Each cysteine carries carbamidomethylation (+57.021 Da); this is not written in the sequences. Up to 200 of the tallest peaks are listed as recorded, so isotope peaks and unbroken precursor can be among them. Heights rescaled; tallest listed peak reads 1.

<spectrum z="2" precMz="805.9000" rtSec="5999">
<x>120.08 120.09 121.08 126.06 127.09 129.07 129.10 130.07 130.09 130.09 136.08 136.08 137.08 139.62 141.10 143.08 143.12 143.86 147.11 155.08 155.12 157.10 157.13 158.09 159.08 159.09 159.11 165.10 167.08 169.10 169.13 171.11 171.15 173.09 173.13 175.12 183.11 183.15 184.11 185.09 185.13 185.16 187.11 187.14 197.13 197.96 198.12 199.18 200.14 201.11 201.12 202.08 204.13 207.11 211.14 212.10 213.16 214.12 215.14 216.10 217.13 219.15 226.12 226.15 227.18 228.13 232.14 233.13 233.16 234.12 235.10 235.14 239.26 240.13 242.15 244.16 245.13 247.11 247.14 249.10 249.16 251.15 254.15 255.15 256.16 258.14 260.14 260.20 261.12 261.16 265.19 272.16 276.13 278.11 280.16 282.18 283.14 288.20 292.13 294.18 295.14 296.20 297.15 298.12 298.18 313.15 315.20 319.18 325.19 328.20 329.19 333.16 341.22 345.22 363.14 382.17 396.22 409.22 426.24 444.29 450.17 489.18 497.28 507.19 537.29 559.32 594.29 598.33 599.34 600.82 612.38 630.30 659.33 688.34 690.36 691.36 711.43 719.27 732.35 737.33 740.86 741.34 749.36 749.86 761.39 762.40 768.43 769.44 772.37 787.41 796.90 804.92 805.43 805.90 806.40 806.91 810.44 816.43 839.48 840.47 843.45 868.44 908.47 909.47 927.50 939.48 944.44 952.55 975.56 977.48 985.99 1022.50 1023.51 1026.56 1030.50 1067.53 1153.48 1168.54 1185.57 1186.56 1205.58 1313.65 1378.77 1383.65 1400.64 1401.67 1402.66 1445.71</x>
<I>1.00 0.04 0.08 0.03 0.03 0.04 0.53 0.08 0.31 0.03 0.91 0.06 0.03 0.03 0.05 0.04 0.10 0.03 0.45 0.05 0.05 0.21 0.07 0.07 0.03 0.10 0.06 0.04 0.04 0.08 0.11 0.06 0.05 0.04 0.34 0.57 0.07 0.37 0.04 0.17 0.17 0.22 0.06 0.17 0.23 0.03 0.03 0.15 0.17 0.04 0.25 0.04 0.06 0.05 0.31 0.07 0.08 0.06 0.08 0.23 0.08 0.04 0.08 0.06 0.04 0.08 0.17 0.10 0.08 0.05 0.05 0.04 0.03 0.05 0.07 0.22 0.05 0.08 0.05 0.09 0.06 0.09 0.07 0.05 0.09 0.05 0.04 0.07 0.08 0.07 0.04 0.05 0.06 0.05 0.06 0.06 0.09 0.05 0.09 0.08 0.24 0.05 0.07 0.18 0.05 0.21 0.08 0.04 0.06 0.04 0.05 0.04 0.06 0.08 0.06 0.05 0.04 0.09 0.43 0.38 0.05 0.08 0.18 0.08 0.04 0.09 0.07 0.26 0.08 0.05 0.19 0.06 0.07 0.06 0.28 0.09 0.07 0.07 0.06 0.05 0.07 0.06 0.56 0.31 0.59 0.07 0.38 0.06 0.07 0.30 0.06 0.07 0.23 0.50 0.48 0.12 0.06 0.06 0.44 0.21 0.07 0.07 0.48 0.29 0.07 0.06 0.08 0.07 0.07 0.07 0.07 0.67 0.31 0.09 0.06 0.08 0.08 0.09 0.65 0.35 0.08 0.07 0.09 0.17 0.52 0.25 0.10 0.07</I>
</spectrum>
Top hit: LPSQYNFAMN[Deamidated]VLGR - 99%
Molecular formula: C72H111N19O21S
Monoisotopic mass: 1609.7923 Da
Precursor mass error: -4.2 ppm
Bond coverage: 13 of 13
Protein: Nuclear pore membrane glycoprotein 210 (NUP210, Q8TEM1)
Position in protein: 1233-1246
Species: Homo sapiens
Neutral mass: 1609.785 Da
Annotation:
175.12	y1 +R
232.14	y2 +G
345.22	y3 +L
444.29	y4 +V
559.32	y5 +N[Deamidated]
690.36	y6 +M
761.39	y7 +A
908.47	y8 +F
1022.50	y9 +N
1185.57	y10 +Y
1400.64	y12 +SQ
749.36	y13++ +P
211.14	b2 +LP
298.18	b3 +S
158.09	y1-NH3
328.20	y3-NH3
1168.54	y10-NH3
280.16	b3-H2O
183.15	a2
796.90	p-H2O++
805.90	p++
143.12	int(LG-CO)
157.10	int(PS-CO)
167.08	int(PS-H2O)
171.11	int(LG)
185.09	int(PS)
185.16	int(VL-CO)
213.16	int(VL)
216.10	int(SQ)
278.11	int(YN)
292.13	int(QY)
295.14	int(PSQ-H2O)
313.15	int(PSQ)
333.16	int(NFA)
120.08	F immonium
136.08	Y immonium
121.08	F immonium isotope
137.08	Y immonium isotope
691.36	y6 isotope
749.86	y13++ isotope
806.40	p++ isotope
806.91	p++ 2nd isotope
909.47	y8 isotope
1186.56	y10 isotope

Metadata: The sample analysed here came from Homo sapiens. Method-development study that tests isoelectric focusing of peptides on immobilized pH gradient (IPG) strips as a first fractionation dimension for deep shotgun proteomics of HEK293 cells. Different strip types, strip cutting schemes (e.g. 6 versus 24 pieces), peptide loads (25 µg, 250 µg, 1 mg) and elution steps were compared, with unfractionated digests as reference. The sample: run type: fraction series; strain: HEK293; material: cells; dose: 1 mg peptide; fraction: 06. Protease: trypsin. The method of fragmentation was HCD.